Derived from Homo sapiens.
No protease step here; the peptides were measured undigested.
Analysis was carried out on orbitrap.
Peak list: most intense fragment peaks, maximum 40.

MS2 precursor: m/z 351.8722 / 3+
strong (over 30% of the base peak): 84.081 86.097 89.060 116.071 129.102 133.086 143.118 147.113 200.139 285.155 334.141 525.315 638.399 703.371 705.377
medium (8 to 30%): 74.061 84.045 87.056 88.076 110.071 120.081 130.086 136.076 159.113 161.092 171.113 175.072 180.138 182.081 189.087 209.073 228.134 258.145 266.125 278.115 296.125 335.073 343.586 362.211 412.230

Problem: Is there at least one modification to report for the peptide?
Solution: No, there is none to report.

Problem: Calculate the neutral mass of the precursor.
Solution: It comes to 1052.595 Da, via (m/z − 1.00728) × 3.

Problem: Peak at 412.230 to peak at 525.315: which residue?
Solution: The interval measures 113.085 and matches leucine or isoleucine (L/I), residue mass 113.084.

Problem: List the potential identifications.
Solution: STNLIIHQK (99%)

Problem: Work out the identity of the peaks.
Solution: 147.113 = y1; 74.061 = y1^2; 412.230 = y3; 525.315 = y4; 638.399 = y5; 189.087 = b2; 129.102 = y1-H2O; 130.086 = y1-NH3; 258.145 = y2-NH3; 161.092 = a2; 84.045 = Q-NH3 immonium; 84.081 = K-NH3 immonium; 86.097 = L/I immonium; 87.056 = N immonium; 110.071 = H immonium

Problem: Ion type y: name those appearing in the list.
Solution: y1, y3, y4 and y5.

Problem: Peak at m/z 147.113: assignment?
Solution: m/z 147.113, ion y1, the last residue (K), charge 1+.